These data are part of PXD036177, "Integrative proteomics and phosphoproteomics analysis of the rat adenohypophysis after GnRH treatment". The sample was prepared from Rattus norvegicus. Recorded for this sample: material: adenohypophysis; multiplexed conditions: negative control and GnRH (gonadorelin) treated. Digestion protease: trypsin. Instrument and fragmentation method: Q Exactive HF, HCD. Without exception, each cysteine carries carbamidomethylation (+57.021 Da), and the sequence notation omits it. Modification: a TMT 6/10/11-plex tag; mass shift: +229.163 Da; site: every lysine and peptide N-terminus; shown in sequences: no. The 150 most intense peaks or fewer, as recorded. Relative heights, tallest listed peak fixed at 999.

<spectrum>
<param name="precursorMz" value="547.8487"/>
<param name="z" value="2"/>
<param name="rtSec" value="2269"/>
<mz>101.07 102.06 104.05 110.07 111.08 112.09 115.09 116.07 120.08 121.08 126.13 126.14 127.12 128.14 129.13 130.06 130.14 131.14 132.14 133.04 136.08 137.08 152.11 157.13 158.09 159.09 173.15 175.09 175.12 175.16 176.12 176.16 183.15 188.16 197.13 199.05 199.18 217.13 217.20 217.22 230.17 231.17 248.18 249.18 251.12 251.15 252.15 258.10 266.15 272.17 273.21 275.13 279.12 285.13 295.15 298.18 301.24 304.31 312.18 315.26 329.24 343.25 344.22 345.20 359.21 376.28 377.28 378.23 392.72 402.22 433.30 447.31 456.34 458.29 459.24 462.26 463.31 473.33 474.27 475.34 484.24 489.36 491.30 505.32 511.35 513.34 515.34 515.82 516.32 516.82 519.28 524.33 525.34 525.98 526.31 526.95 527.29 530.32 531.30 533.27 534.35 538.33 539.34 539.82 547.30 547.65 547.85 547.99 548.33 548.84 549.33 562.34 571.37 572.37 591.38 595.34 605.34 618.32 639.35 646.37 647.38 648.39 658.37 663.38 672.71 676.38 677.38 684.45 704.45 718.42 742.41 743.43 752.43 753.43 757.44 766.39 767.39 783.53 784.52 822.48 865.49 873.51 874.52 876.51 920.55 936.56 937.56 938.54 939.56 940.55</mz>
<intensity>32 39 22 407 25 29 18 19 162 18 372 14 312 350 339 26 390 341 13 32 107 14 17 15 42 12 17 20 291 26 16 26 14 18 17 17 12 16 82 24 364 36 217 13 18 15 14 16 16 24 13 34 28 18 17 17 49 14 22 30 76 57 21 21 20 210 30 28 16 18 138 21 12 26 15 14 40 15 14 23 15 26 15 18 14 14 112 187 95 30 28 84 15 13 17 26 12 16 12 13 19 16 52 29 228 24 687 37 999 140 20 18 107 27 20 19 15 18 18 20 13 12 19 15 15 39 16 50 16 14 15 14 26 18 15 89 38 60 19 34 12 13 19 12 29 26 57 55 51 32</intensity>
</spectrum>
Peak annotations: 175.12 (y1+ +R); 312.18 (y2+ +H); 524.33 (y4+ +IV); 639.35 (y5+ +D); 752.43 (y6+ +L); 343.25 (b1+ +L); 456.34 (b2+ +L); 571.37 (b3+ +D); 684.45 (b4+ +I); 783.53 (b5+ +V); 158.09 (y1-NH3+); 295.15 (y2-NH3+); 315.26 (a1+); 539.34 (parent-NH3++); 547.85 (parent++); 110.07 (imm. H); 112.09 (imm. R-NH3); 230.17 (cleaved tag); 126.13 (reporter ion); 127.12 (reporter ion); 128.14 (reporter ion); 129.13 (reporter ion); 130.14 (reporter ion); 131.14 (reporter ion); 111.08 (imm. H M+1); 132.14 (reporter ion M+1); 176.12 (y1+ M+1); 231.17 (cleaved tag M+1); 525.34 (y4+ M+1); 572.37 (b3+ M+1); 753.43 (y6+ M+1)
Proposed peptide: LLDIVHR 95%
Monoisotopic mass: 1093.6811 Da
Precursor mass error: +1.6 ppm
Backbone bonds with an ion: 6 of 6
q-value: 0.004
Protein: Phosphatidylinositol 4-phosphate 3-kinase C2 domain-containing subunit alpha (Pik3c2a, D3ZTF6)
Measured neutral mass: 1093.683 Da